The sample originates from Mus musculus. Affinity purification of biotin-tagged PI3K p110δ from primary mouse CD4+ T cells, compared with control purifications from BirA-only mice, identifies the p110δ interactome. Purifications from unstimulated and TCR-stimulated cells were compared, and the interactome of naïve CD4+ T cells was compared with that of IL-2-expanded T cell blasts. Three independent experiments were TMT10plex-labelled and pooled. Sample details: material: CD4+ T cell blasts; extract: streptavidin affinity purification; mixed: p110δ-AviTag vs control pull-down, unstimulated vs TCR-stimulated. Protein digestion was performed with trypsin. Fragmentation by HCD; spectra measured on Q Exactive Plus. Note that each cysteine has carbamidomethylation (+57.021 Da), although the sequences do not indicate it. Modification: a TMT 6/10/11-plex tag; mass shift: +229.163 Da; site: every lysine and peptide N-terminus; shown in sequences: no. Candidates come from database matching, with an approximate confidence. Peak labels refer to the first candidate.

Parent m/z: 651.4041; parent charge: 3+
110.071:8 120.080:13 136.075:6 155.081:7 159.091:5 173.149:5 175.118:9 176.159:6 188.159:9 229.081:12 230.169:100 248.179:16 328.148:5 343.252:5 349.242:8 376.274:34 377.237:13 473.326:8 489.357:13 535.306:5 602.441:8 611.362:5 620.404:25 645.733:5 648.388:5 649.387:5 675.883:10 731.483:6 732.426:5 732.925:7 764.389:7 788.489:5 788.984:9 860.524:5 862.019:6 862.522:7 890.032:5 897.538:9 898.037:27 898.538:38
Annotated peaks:
m/z 376.274: y1
m/z 489.357: y2
m/z 602.441: y3
m/z 731.483: y4
m/z 860.524: y5
m/z 788.489: y10^2+
m/z 377.237: b1
m/z 535.306: b3
m/z 648.388: b4
m/z 611.362: b7^2+
m/z 675.883: b8^2+
m/z 732.426: b9^2+
m/z 349.242: a1
m/z 645.733: precursor-NH3^3+
m/z 120.080: imm F
m/z 230.169: tag ion
m/z 732.925: b9^2+ 13C
m/z 788.984: y10^2+ 13C
Proposed peptides:
1. FTGLSKEELLK (99%)
Calculated mass: 1951.1962 Da
Protein's organism: Mus musculus
Order not shown by the fragments: T2-G3, S5-K6